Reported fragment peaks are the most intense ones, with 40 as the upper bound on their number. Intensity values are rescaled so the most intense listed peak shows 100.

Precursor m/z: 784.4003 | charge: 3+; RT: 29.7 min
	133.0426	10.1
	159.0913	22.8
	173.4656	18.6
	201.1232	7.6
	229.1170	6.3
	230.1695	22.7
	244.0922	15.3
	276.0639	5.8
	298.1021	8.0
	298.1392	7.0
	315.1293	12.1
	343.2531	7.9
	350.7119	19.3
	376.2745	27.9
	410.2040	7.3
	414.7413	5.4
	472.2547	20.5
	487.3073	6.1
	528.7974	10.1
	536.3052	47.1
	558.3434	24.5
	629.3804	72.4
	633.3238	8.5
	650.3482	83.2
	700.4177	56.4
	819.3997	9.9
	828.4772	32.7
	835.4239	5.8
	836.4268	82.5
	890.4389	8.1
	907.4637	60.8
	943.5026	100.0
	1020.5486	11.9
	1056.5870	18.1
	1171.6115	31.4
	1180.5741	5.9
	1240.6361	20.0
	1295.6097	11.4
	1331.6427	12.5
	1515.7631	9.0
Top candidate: [+229.1629]-LGSAAAQDIDC[+57.0215]LAWNC[+57.0215]K[+229.1629] (confidence 99%)
Modifications: a TMT 6/10/11-plex tag on the N-terminus, carbamidomethylation on C11, carbamidomethylation on C16 and a TMT 6/10/11-plex tag on K17
Elemental formula: C95[13C]8H165N25[15N]2O31S2
Calculated monoisotopic mass: 2350.1815 Da
Error: -1.0 ppm
Protein: Protein transport protein SEC31 (CTHT_0002660, G0RZE3)
Taxon: Chaetomium thermophilum
Precursor neutral mass: 2350.179 Da
Annotation:
mz,ion
133.0426,Imm-C(cam)
159.0913,Imm-W
201.1232,int. DI-CO
229.1170,int. DI
230.1695,tag ion
244.0922,int. QD
276.0639,int. DC[+57.0215]
315.1293,int. AQD
343.2531,b1
376.2745,y1
410.2040,y4-NH3^2+
487.3073,b3
536.3052,y2
558.3434,b4
629.3804,b5
633.3238,y3-NH3
650.3482,y3
700.4177,b6
819.3997,y4-NH3
828.4772,b7
836.4268,y4
890.4389,y5-NH3
907.4637,y5
943.5026,b8
1020.5486,y6
1056.5870,b9
1171.6115,b10
1180.5741,y7
1295.6097,y8
1331.6427,b11
1515.7631,b13

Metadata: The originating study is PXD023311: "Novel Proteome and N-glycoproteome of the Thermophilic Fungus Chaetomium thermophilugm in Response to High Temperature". The sample was sourced from Thermochaetoides thermophila. The proteins underwent trypsin digestion. MS/MS on Q Exactive Plus, fragmentation by HCD.